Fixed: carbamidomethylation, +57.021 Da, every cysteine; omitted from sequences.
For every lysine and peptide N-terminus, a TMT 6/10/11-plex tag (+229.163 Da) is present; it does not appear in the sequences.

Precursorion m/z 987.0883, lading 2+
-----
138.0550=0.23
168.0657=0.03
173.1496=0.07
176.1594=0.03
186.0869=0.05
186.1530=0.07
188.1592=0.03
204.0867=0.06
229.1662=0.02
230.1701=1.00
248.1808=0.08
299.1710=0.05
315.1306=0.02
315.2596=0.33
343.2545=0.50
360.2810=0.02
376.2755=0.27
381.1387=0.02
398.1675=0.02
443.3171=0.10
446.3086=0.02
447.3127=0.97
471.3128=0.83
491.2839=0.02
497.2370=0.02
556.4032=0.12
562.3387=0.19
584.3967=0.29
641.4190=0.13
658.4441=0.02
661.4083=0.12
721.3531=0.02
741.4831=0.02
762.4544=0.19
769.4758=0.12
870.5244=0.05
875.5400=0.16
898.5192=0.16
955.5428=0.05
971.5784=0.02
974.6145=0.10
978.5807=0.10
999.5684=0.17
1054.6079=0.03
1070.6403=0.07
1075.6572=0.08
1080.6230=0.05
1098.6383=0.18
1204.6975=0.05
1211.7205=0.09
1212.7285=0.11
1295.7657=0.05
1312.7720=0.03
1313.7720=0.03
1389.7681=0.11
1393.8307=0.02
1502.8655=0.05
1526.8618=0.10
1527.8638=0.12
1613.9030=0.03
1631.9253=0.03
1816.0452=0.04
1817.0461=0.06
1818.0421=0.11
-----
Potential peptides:
* IQIGQETVITVDAK | 99%
Error: +0.5 ppm
Intensity explained: 86%
Species: Homo sapiens
Neutral mass: 1972.162 Da
Peak labels: 230.1701 is whole tag | 447.3127 is y(2) | 471.3128 is b(2) | 343.2545 is b(1) | 315.2596 is a(1) | 584.3967 is b(3) | 376.2755 is y(1) | 562.3387 is y(3) | 762.4544 is y(5) | 1098.6383 is b(8) | 999.5684 is b(7) | 898.5192 is b(6) | 875.5400 is y(6) | 641.4190 is b(4) | 1527.8638 is b(12) isotope | 661.4083 is y(4) | 556.4032 is a(3) | 769.4758 is b(5) | 1212.7285 is b(9) isotope | 1389.7681 is y(11) | 978.5807 is p-NH3++ | 443.3171 is a(2) | 974.6145 is y(7) | 1526.8618 is b(12) | 1211.7205 is b(9) | 1075.6572 is y(8) | 1070.6403 is a(8) | 1080.6230 is b(8)-H2O | 1502.8655 is y(12) | 870.5244 is a(6) | 299.1710 is QIG internal | 1204.6975 is y(9) | 186.0869 is GQ internal | 1313.7720 is b(10) isotope | 1613.9030 is y(13)-NH3 | 1312.7720 is b(10) | 741.4831 is a(5) | 315.1306 is GQE internal | 971.5784 is a(7) | 1393.8307 is b(11)-H2O

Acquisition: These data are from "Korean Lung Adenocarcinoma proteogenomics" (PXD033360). The origin of the sample is Homo sapiens. Conditions of this sample: material: lung tissue; clinical group: never-smoker lung adenocarcinoma without EGFR or ALK alteration; extract: tryptic peptides, high-pH reversed-phase fraction, global proteome; fraction: 23. Digestion was done with trypsin. For these measurements the instrument was Q Exactive and fragmentation was done by HCD.